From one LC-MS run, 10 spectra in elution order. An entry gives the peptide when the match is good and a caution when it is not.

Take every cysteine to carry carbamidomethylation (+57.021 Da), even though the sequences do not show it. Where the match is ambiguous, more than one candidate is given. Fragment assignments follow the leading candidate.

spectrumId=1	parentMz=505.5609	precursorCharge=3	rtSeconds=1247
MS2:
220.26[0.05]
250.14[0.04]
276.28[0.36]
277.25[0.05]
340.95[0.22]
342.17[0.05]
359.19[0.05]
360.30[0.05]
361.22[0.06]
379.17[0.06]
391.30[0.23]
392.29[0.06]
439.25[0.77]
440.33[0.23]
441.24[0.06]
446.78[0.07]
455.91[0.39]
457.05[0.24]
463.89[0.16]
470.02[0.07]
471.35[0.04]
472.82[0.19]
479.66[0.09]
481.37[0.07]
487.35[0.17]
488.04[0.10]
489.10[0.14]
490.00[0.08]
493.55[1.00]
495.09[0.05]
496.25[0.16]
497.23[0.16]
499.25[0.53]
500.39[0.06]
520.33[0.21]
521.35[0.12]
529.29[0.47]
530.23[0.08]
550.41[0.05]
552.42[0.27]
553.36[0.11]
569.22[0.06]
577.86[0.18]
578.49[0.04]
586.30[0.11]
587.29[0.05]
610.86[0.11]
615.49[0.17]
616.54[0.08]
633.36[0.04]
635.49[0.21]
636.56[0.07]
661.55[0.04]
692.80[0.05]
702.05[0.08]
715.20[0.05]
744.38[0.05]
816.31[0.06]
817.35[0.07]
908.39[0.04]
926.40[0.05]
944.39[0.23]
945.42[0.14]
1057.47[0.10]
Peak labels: 220.26 is y3++; 276.28 is y2; 340.95 is y5++; 360.30 is b3; 391.30 is y6++; 439.25 is y3; 440.33 is y3 iso1; 455.91 is y7++; 472.82 is b8-H2O++; 499.25 is p-H2O+++; 520.33 is y8++; 529.29 is b9-H2O++; 552.42 is y4; 553.36 is y4 iso1; 577.86 is y9++; 586.30 is b5-H2O; 587.29 is b5-H2O iso1; 610.86 is b10-H2O++; 635.49 is y10++; 692.80 is y11++; 816.31 is b7-H2O; 944.39 is b8-H2O; 945.42 is b8-H2O iso1; 1057.47 is b9-H2O
Peptide call: EDDDEETKLYTR isolated at M+1 (99%)
Chemical formula: C62H96N16O28
Bonds covered: 10 of 11
Observed mass: 1513.661 Da (M+1 peak)

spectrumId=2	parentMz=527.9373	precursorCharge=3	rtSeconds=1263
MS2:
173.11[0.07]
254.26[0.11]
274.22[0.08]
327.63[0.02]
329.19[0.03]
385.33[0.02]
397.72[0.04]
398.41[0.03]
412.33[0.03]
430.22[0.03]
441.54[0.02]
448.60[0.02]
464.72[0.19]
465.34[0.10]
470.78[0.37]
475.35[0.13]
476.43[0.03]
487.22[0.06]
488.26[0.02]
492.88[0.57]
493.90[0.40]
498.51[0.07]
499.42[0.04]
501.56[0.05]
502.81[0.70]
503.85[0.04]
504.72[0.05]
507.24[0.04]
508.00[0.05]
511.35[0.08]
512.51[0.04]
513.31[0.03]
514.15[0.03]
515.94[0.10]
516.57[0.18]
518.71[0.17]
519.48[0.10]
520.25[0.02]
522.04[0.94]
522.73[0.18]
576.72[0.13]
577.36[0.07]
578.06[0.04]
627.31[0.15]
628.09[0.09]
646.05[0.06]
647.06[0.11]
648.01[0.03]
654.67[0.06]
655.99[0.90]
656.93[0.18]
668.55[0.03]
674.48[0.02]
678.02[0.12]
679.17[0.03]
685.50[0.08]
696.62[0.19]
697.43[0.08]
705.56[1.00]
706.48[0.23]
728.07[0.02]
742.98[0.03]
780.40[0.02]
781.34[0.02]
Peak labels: 173.11 is b2; 254.26 is b3-H2O; 274.22 is y2; 329.19 is b4; 430.22 is b5; 464.72 is b10++; 470.78 is y13+++; 511.35 is b6-H2O; 522.04 is p-H2O+++; 576.72 is y10++; 627.31 is y11++; 655.99 is y12++; 705.56 is y13++
Peptide call: ATVGTVGNLDHQN[+0.9840]VR (65%); or ATVGTVGNLDHQ[+0.9840]NVR (20%); or ATVGTVGN[+0.9840]LDHQNVR (5%)
Organism: Eubacterium limosum
Observed mass: 1580.790 Da

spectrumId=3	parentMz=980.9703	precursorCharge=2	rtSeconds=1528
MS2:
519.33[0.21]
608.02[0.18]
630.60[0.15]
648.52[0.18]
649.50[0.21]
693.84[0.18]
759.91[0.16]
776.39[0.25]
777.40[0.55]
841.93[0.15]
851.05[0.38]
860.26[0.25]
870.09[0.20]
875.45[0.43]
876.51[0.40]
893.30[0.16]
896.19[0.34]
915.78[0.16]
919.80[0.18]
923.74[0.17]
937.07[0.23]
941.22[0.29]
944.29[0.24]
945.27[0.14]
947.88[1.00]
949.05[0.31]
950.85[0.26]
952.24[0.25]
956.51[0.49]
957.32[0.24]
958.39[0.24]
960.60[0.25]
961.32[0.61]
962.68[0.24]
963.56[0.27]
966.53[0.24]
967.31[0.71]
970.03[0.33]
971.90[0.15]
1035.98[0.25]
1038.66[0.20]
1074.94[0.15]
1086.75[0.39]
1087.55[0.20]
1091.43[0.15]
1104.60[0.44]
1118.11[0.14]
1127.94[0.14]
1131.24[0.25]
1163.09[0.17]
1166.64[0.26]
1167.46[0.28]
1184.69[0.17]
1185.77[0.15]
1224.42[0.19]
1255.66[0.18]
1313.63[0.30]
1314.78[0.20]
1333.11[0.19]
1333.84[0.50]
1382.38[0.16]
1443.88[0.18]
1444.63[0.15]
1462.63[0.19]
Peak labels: 519.33 is y5; 648.52 is y6; 777.40 is y7; 876.51 is y8; 971.90 is p-H2O++; 1104.60 is y10; 1166.64 is b10-H2O; 1184.69 is b10; 1185.77 is b10 iso1; 1313.63 is b11; 1314.78 is b11 iso1; 1333.84 is y12
Peptide call: LEQEQTQEVVQ[+0.9840]ETEAAK (85%); or something else (15%)
Chemical formula: C81H133N21O35
Error: -0.6 ppm
Bonds covered: 6 of 16
Organism: Eubacterium limosum
Observed mass: 1959.926 Da

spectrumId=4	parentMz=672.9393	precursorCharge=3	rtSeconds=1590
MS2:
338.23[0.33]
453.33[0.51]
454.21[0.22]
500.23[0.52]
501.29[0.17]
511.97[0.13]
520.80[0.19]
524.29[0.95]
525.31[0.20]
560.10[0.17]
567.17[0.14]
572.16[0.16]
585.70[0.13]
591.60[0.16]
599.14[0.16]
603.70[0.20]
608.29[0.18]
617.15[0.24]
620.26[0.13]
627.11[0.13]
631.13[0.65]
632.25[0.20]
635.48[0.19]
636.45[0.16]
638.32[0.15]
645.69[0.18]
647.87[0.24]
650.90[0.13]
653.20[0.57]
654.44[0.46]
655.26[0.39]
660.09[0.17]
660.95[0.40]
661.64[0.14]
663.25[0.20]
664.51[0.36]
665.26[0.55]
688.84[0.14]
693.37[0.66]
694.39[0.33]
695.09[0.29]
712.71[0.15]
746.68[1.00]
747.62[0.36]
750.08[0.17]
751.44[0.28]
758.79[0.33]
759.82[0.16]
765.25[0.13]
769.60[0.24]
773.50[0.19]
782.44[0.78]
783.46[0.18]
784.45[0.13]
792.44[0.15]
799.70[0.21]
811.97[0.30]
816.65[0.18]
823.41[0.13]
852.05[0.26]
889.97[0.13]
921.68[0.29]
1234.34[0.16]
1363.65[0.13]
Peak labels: 338.23 is y2; 453.33 is y3; 500.23 is b5; 501.29 is b5 iso1; 520.80 is y8++; 524.29 is y4; 525.31 is y4 iso1; 585.70 is y9++; 631.13 is b6; 632.25 is b6 iso1; 653.20 is y5; 693.37 is y11++; 746.68 is b13++; 758.79 is y12++; 765.25 is y6-NH3; 773.50 is b14-H2O++; 782.44 is y6 or b14++; 823.41 is y13++; 852.05 is y14++; 921.68 is b16++; 1234.34 is b11; 1363.65 is b12
Peptide call: AELGEMDTEEEEEADYR isolated at M+1 (99%)
Chemical formula: C81H122N20O38S
Bonds covered: 12 of 16
Organism: Eubacterium limosum
Observed mass: 2015.796 Da (M+1 peak)

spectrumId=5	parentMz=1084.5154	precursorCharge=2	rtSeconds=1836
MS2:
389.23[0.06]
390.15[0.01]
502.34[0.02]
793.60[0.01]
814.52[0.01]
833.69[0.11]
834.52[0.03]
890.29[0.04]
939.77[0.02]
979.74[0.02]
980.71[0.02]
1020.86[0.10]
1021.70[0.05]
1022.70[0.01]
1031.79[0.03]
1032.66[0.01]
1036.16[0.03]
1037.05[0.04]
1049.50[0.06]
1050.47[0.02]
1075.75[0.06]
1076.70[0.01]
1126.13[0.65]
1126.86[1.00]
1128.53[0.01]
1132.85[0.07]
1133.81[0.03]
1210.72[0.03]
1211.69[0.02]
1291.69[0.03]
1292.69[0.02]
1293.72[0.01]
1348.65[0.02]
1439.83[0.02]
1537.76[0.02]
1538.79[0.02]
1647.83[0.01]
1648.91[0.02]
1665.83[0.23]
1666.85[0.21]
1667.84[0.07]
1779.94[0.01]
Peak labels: 389.23 is b3; 390.15 is b3 iso1; 502.34 is b4; 793.60 is y6; 833.69 is y13++; 890.29 is y14++; 979.74 is y7; 1210.72 is y9; 1211.69 is y9 iso1; 1647.83 is y13-H2O; 1665.83 is y13; 1666.85 is y13 iso1
Peptide call: CEVIPENDCAWIEIYKK isolated at M+1 (99%)
Chemical formula: C96H147N23O30S2
Bonds covered: 5 of 16
Observed mass: 2167.016 Da (M+1 peak)

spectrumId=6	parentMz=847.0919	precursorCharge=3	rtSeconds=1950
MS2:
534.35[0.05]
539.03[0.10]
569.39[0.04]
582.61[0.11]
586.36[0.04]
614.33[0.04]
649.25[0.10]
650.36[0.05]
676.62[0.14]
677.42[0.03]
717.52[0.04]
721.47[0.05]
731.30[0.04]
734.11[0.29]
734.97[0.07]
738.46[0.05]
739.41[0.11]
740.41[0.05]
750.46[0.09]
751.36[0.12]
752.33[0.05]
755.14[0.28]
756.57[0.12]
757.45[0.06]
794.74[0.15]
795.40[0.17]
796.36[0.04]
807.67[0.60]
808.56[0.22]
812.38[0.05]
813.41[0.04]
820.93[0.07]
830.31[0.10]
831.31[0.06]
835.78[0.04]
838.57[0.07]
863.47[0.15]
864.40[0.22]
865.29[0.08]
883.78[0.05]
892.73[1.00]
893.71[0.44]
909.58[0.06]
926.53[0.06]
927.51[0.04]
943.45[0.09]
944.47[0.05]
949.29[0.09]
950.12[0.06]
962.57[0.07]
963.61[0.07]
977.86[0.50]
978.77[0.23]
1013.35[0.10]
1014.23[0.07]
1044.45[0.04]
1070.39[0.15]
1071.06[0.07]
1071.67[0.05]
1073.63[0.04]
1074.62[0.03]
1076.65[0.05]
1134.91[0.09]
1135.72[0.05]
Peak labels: 539.03 is y10++ or y15+++; 582.61 is y11++; 586.36 is b6; 676.62 is y13++; 734.11 is y14++; 739.41 is b8-NH3; 740.41 is b8-NH3 iso1; 751.36 is y7; 752.33 is y7 iso1; 756.57 is b8; 757.45 is b8 iso1; 794.74 is y23+++; 795.40 is b9-H2O; 807.67 is y15++; 864.40 is y16++; 892.73 is y17++; 926.53 is b10; 927.51 is b10 iso1; 949.29 is y18++; 977.86 is y19++; 1013.35 is y20++; 1070.39 is y21++; 1073.63 is b11; 1074.62 is b11 iso1; 1076.65 is y10; 1134.91 is y22++
Peptide call: ASIENAGIGIFN[+0.9840]GMSPEVHPTALGR (90%)
Chemical formula: C110H175N31O36S
Error: +0.1 ppm
Bonds covered: 14 of 24
Observed mass: 2538.254 Da

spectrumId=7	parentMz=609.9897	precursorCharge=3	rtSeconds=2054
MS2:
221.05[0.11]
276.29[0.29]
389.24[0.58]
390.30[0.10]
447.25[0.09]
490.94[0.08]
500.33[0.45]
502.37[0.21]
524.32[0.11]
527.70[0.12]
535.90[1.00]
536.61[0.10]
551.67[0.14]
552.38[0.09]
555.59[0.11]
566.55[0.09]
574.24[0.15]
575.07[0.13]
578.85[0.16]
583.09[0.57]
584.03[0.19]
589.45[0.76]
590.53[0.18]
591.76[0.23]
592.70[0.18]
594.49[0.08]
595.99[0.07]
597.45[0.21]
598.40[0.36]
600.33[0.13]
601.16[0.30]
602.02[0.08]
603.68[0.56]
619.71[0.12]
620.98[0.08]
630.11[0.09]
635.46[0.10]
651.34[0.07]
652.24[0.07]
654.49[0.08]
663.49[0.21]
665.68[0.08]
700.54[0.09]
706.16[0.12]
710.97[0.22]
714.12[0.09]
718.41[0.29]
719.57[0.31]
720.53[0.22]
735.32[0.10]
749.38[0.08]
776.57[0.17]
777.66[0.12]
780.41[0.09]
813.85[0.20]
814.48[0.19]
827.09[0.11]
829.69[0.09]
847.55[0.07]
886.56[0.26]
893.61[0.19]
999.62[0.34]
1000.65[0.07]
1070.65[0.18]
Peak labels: 276.29 is y2; 389.24 is y3; 390.30 is y3 iso1; 447.25 is b7++; 490.94 is b8++; 502.37 is y4; 524.32 is y9++; 555.59 is b9++; 589.45 is y5; 590.53 is y5 iso1; 603.68 is p-H2O+++; 619.71 is b10++; 651.34 is b5; 663.49 is b11++; 700.54 is y6-H2O; 718.41 is y6; 776.57 is b13++; 780.41 is b6; 827.09 is b14++; 847.55 is y7; 893.61 is b7
Peptide call: LKDFFELSEESILTR isolated at M+1 (50%); or IKDFFELSEESILTR isolated at M+1 (50%)
Observed mass: 1826.947 Da (M+1 peak)

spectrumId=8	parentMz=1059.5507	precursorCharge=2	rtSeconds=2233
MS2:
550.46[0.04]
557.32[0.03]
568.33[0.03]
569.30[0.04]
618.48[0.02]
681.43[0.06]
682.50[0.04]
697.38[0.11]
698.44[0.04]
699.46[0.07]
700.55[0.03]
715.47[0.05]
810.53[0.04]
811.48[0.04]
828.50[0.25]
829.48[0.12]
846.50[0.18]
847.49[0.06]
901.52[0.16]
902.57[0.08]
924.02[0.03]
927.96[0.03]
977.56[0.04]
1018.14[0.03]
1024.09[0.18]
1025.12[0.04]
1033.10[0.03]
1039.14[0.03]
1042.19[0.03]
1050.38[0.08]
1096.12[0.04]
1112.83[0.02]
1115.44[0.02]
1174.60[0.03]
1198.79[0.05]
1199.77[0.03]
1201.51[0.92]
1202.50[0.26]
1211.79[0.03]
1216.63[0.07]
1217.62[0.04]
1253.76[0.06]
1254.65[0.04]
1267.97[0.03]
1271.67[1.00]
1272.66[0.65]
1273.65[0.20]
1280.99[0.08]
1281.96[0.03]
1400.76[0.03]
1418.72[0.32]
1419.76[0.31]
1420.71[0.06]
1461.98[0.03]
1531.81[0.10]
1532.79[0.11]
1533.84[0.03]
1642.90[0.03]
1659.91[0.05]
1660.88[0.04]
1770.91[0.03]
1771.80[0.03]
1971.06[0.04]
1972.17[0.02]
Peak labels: 568.33 is b6-H2O; 569.30 is b6-NH3; 618.48 is y6; 681.43 is b7-H2O; 699.46 is b7; 700.55 is b7 iso1; 828.50 is b8-H2O; 846.50 is b8; 847.49 is b8 iso1; 901.52 is y8; 902.57 is y8 iso1; 1050.38 is p-H2O++; 1174.60 is y11; 1216.63 is b12; 1217.62 is b12 iso1; 1253.76 is y12-H2O; 1271.67 is y12; 1272.66 is y12 iso1; 1400.76 is y13-H2O; 1418.72 is y13; 1419.76 is y13 iso1; 1531.81 is y14; 1532.79 is y14 iso1; 1642.90 is y15-NH3; 1659.91 is y15; 1660.88 is y15 iso1; 1770.91 is b17; 1771.80 is b17 iso1; 1971.06 is b19; 1972.17 is b19 iso1
Peptide call: TGLSVQLFPDGTPWGDVTVK isolated at M+1 (99%)
Chemical formula: C97H149N23O30
Bonds covered: 9 of 19
Observed mass: 2117.087 Da (M+1 peak)

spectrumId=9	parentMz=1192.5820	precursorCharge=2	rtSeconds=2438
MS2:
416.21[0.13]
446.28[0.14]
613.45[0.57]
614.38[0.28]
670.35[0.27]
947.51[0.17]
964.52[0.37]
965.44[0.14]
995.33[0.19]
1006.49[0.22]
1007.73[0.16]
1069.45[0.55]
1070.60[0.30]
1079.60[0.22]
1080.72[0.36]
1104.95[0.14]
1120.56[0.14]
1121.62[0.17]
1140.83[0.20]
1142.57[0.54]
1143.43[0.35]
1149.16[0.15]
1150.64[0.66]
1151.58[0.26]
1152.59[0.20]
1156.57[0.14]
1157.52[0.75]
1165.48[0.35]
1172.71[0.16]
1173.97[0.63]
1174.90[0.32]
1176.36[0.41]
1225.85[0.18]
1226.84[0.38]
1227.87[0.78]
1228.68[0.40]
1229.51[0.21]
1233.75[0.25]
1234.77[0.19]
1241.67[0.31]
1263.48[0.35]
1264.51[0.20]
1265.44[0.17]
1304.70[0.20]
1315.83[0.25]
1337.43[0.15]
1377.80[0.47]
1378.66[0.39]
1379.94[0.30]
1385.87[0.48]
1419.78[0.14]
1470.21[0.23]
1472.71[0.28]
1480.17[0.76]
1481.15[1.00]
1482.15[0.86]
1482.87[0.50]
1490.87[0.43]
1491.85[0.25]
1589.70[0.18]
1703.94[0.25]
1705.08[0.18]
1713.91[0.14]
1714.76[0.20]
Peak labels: 947.51 is y8-NH3; 964.52 is y8; 965.44 is y8 iso1; 1006.49 is b9; 1079.60 is y9; 1120.56 is b10; 1150.64 is y10; 1151.58 is y10 iso1; 1233.75 is b11; 1234.77 is b11 iso1; 1304.70 is b12; 1377.80 is y12; 1378.66 is y12 iso1; 1419.78 is b13; 1490.87 is y13; 1491.85 is y13 iso1; 1703.94 is y15; 1705.08 is y15 iso1
Peptide call: FAAFGWNVINIADGNDFDQLR isolated at M+1 (90%)
Chemical formula: C109H155N29O32
Bonds covered: 7 of 20
Organism: Eubacterium limosum
Observed mass: 2383.149 Da (M+1 peak)

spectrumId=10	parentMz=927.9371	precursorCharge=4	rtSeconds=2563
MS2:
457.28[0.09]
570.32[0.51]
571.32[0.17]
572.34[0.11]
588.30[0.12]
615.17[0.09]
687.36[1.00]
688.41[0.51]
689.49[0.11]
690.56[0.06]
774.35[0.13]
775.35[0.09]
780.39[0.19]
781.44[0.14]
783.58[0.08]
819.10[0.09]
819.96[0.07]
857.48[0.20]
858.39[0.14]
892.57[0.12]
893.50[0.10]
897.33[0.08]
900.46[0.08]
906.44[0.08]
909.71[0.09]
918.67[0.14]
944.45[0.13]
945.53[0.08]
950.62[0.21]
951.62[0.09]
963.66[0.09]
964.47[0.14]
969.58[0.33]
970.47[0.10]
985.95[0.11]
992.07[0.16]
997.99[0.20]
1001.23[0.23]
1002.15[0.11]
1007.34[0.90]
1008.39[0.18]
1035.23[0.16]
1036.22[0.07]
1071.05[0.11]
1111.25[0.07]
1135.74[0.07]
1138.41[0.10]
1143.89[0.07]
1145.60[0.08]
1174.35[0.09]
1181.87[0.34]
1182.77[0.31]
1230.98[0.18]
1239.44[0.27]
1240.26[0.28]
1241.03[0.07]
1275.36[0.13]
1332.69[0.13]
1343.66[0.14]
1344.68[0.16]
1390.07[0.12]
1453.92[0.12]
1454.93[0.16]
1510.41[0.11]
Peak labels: 457.28 is b4-H2O; 570.32 is b5-H2O; 571.32 is b5-H2O iso1; 588.30 is b5; 687.36 is y6; 688.41 is y6 iso1; 780.39 is b7-H2O or b14++; 857.48 is y8; 858.39 is y8 iso1; 1035.23 is b18-H2O++; 1230.98 is y22++; 1343.66 is b12-H2O; 1390.07 is b24++
Peptide call: M[+15.9949]DVLLPLFDDADPTWELVAMTCDNAGIPNTVEK isolated at M+2 (60%); or something else (40%)
Observed mass: 3707.719 Da (M+2 peak)

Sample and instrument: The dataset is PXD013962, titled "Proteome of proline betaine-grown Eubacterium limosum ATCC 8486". The sample was taken from Eubacterium limosum. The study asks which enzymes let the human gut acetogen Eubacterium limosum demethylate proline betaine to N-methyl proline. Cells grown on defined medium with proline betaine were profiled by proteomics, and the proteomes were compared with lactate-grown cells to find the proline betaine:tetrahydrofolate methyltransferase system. The sample: strain: ATCC 8486; material: cells; medium: defined medium with 50 mM proline betaine; treatment: growth substrate proline betaine. The proteins had been digested by trypsin. MS/MS acquired on Orbitrap Fusion. MS2 resolution: low (0.5 m/z tolerance).